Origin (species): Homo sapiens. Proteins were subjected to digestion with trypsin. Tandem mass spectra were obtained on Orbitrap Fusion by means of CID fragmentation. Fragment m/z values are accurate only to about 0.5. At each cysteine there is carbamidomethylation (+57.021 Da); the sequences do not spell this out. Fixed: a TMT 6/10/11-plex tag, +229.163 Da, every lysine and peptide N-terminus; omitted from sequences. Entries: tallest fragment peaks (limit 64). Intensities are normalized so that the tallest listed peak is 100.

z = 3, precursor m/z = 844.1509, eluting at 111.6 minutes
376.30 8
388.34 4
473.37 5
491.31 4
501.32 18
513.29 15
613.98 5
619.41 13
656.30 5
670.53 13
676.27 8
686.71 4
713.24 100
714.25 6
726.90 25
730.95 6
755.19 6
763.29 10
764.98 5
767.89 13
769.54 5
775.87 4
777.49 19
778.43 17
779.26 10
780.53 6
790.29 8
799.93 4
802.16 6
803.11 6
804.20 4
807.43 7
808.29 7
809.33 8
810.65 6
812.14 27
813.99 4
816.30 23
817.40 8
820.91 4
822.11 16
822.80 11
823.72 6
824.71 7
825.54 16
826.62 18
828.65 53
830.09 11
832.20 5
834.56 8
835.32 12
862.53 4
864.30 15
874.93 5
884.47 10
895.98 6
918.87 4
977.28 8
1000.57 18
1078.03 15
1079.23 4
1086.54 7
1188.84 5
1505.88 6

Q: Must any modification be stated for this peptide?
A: No, there is none to report.

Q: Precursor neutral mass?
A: 2529.431 Da, from (m/z − 1.00728) × 3.

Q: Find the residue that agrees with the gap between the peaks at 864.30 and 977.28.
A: gap=112.98; residue=leucine or isoleucine (L/I); residue mass=113.08

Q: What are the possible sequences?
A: EPKPDSNLLTITSGQDK [99%]

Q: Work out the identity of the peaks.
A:
y1 376.30
y2 491.31
y3 619.41
y4 676.27
y5 763.29
y6 864.30
y7 977.28
y12 1505.88
y16^2 1086.54
b5^2 513.29
b7^2 613.98
b8^2 670.53
b9^2 726.90
b10^2 777.49
b12^2 884.47

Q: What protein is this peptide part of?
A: Protein AF-9 (MLLT3, P42568), residues 262 to 278.

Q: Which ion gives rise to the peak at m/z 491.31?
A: The ion y2 accounts for m/z 491.31: the last 2 residues (DK), charge 1+.

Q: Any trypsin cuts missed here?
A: No missed sites.

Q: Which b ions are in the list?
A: b5, b7, b8, b9, b10 and b12.